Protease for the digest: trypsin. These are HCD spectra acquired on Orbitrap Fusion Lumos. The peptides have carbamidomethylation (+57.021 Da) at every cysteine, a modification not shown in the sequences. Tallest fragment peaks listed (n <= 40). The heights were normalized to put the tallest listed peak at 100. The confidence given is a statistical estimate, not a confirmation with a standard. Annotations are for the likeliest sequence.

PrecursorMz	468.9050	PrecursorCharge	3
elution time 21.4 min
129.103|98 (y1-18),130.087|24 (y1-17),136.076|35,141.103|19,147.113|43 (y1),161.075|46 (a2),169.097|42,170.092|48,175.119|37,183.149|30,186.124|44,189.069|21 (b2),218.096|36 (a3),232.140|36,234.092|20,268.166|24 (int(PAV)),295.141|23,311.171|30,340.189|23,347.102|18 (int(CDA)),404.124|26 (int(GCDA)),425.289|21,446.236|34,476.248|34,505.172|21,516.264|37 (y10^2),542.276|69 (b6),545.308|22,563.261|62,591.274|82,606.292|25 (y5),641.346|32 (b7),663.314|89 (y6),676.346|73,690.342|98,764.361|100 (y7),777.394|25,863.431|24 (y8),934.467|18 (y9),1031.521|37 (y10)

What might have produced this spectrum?
GMGKPAVTGCDAIK - 99%

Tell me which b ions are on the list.
b2, b6 and b7.

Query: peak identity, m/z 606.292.
Ion y5 is the peak at m/z 606.292: the last 5 residues (CDAIK), charge 1+.

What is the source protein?
Pyruvate, phosphate dikinase (Moth_0607, Q2RKV2), residues 461 to 474; it is shared, with other genes numbering 1.